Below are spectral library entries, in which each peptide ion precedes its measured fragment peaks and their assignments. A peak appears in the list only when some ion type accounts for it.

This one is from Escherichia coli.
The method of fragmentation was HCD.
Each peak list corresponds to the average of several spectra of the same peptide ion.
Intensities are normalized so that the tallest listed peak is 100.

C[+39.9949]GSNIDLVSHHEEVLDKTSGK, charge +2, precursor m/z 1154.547
110.071 = 50 (imm(H))
129.102 = 65 (y1-H2O)
130.086 = 8 (y1-NH3)
147.113 = 13 (y1)
184.071 = 10 (internal SN-H2O)
186.124 = 10 (y2-H2O)
202.082 = 10 (internal SN)
204.134 = 23 (y2)
225.098 = 9 (internal SH)
228.134 = 7 (internal NI)
244.129 = 11 (internal DK)
260.069 = 8 (a3)
267.108 = 14 (internal HE)
275.124 = 12 (internal HH)
288.064 = 16 (b3)
291.166 = 44 (y3)
343.160 = 9 (internal NID)
344.146 = 6 (internal SHH-H2O)
362.156 = 7 (internal SHH)
374.112 = 13 (a4)
374.203 = 9 (y4-H2O)
384.097 = 28 (b4-H2O)
392.213 = 47 (y4)
396.151 = 9 (internal HEE)
402.107 = 61 (b4)
487.196 = 37 (a5)
495.219 = 13 (internal HEEV)
502.297 = 9 (y5-H2O)
515.191 = 100 (b5)
520.308 = 31 (y5)
612.206 = 9 (b6-H2O)
613.191 = 32 (b6-NH3)
630.218 = 61 (b6)
635.334 = 17 (y6)
733.864 = 6 (y13++)
743.301 = 16 (b7)
748.418 = 14 (y7)
839.939 = 12 (y15++)
976.523 = 6 (y9)
1048.443 = 7 (b10-H2O)
1105.569 = 12 (y10)
1224.608 = 6 (y11-H2O)
1242.627 = 16 (y11)
1461.598 = 7 (b13)
1466.715 = 11 (y13)
P(correct): 0.99

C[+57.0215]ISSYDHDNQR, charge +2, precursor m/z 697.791
101.071 = 6 (imm(Q))
110.071 = 35 (imm(H))
133.043 = 17 (a1)
136.076 = 16 (imm(Y))
175.071 = 3 (internal SS)
175.119 = 13 (y1)
246.127 = 100 (a2)
274.121 = 14 (b2)
303.177 = 3 (y2)
343.142 = 4 (b3-H2O)
361.153 = 6 (b3)
400.194 = 4 (y3-NH3)
417.220 = 24 (y3)
532.247 = 9 (y4)
561.233 = 4 (y9++)
652.279 = 3 (y5-NH3)
669.305 = 33 (y5)
784.331 = 12 (y6)
947.398 = 6 (y7)
1034.425 = 8 (y8)
1103.445 = 3 (y9-H2O)
1121.458 = 30 (y9)
P(correct): 0.99